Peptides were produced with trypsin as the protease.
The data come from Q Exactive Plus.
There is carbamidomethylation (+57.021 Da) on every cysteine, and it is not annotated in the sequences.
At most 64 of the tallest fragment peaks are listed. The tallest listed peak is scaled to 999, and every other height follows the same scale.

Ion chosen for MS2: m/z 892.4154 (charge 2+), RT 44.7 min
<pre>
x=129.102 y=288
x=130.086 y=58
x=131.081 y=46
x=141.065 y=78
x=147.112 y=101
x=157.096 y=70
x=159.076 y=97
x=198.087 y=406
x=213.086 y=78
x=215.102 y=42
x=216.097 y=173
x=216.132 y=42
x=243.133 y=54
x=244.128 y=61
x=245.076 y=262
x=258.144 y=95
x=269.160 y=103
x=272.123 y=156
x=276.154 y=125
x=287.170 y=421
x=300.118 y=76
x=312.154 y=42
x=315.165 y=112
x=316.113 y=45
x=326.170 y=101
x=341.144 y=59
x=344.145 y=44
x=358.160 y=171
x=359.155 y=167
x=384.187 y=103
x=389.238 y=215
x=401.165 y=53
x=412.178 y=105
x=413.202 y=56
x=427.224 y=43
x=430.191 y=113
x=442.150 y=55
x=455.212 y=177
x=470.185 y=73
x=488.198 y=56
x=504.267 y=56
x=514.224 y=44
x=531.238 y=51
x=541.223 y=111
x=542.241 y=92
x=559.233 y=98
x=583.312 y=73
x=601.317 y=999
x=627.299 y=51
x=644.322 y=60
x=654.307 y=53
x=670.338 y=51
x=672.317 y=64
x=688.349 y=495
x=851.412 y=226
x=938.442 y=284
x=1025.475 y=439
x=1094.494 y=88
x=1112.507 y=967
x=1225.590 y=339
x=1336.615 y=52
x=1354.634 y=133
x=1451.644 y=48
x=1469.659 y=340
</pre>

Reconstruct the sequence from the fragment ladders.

Neutral mass 1782.816 Da (precursor m/z 892.4154, 2+).

y series, C-terminal end first, starting from the mass of water plus a proton (19.018):
y1 147.112: +128.094 = K
y2 276.154: +129.042 = E
y3 389.238: +113.084 = L/I
y4 504.267: +115.029 = D
y5 601.317: +97.050 = P
y6 688.349: +87.032 = S
y7 851.412: +163.063 = Y
y8 938.442: +87.030 = S
y9 1025.475: +87.033 = S
y10 1112.507: +87.032 = S
y11 1225.590: +113.083 = L/I
y12 1354.634: +129.044 = E
y13 1469.659: +115.025 = D
From the final y ion to the whole peptide (MH+): 314.16 = perhaps K + W (order unknown)

The b series goes from the N-terminus, and its starting value is a proton (1.007):
b2 159.076: +158.069 = perhaps A + S, or G + T (order unknown)
b3 216.097: +57.021 = G
b4 315.165: +99.068 = V
b5 430.191: +115.026 = D
b6 559.233: +129.042 = E
b7 672.317: +113.084 = L/I

Reading, N- to C-terminus: <gap 158.069>GVDELSSSYSPDLEK (unresolved stretches are given as masses). L stands for leucine or isoleucine, which have the same mass.

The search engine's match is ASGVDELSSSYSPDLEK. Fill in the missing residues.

The gap of 158.069 is AS, calculated 158.069.
Whole peptide: calculated 1782.816 Da, measured 1782.816.

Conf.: high, 99%
Peak labels: y1-H2O at 129.102 | y1-NH3 at 130.086 | a2 at 131.081 | b2-H2O at 141.065 | y1 at 147.112 | internal GV at 157.096 | b2 at 159.076 | b3-H2O at 198.087 | internal PD at 213.086 | internal VD at 215.102 | b3 at 216.097 | internal EL at 243.133 | internal SGV at 244.128 | internal DE at 245.076 | y2-H2O at 258.144 | internal GVD at 272.123 | y2 at 276.154 | a4 at 287.170 | internal SPD at 300.118 | b4 at 315.165 | internal PDL at 326.170 | internal VDE at 344.145 | internal DEL at 358.160 | internal SGVD at 359.155 | y3 at 389.238 | internal GVDE at 401.165 | b5-H2O at 412.178 | internal SPDL at 413.202 | b5 at 430.191 | internal PDLE at 455.212 | y4 at 504.267 | a6 at 531.238 | b6-H2O at 541.223 | b6 at 559.233 | y5-H2O at 583.312 | y5 at 601.317 | a7 at 644.322 | b7-H2O at 654.307 | y6-H2O at 670.338 | b7 at 672.317 | y6 at 688.349 | y7 at 851.412 | y8 at 938.442 | y9 at 1025.475 | y10-H2O at 1094.494 | y10 at 1112.507 | y11 at 1225.590 | y12-H2O at 1336.615 | y12 at 1354.634 | y13-H2O at 1451.644 | y13 at 1469.659